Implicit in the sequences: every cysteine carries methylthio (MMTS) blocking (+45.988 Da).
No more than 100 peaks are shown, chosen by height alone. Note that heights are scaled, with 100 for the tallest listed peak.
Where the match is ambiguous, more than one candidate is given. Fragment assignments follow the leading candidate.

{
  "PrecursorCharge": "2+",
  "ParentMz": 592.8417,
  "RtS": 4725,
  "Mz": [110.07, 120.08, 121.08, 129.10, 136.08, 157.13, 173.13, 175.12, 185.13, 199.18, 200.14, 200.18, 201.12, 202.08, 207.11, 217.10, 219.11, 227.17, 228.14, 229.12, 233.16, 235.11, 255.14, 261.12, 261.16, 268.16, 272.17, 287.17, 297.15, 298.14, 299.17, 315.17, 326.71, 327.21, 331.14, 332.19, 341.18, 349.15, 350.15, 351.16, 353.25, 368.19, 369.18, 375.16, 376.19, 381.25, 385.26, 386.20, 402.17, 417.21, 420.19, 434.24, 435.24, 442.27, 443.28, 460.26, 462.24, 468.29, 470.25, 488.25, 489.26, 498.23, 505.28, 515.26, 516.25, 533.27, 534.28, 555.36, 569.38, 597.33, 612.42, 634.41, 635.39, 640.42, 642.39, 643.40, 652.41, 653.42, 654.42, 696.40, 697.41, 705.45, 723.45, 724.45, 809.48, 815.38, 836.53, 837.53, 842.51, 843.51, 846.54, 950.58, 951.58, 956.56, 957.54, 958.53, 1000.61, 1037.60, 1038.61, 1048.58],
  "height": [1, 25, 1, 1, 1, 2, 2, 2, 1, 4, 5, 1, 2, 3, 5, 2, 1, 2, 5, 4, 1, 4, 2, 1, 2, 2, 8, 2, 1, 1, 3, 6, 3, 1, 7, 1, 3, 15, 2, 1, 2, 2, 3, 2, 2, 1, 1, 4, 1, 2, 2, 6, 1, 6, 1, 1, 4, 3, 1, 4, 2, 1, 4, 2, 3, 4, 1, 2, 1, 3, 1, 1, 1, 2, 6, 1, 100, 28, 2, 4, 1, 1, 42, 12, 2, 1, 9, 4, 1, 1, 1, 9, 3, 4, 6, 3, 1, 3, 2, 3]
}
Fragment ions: 175.12 y1 +R, 272.17 y2 +P, 385.26 y3 +I, 442.27 y4 +G, 555.36 y5 +L, 652.41 y6 +P, 326.71 y6++, 723.45 y7 +A, 836.53 y8 +L, 950.58 y9 +N, 1037.60 y10 +S, 235.11 b2 +FS, 349.15 b3 +N, 462.24 b4 +L, 533.27 b5 +A, 255.14 y2-NH3, 635.39 y6-NH3, 217.10 b2-H2O, 331.14 b3-H2O, 515.26 b5-H2O, 516.25 b5-NH3, 207.11 a2, 434.24 a4, 505.28 a5, 157.13 internal LA-CO, 185.13 internal LA, 200.14 internal NL-CO, 202.08 internal SN, 228.14 internal NL, 268.16 internal PLG, 297.15 internal SNL-H2O, 299.17 internal NLA, 315.17 internal SNL, 381.25 internal PLGI, 386.20 internal SNLA, 120.08 Imm-F, 121.08 Imm-F iso1, 327.21 y6++ iso1, 350.15 b3 iso1, 443.28 y4 iso1, 653.42 y6 iso1, 654.42 y6 iso2, 724.45 y7 iso1, 837.53 y8 iso1, 951.58 y9 iso1, 1038.61 y10 iso1
Candidate peptides:
  FSNLAPLGIPR | secure
Chemical formula: C55H89N15O14
Precursor error: -2.1 ppm

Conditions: In terms of species, the sample is from Rattus norvegicus. Sample conditions: strain: BXH6 recombinant inbred; material: liver; genotype: wild type. The peptides come from proteins digested with trypsin. The measurements used Orbitrap Exploris 480 as the mass spectrometer and HCD for fragmentation.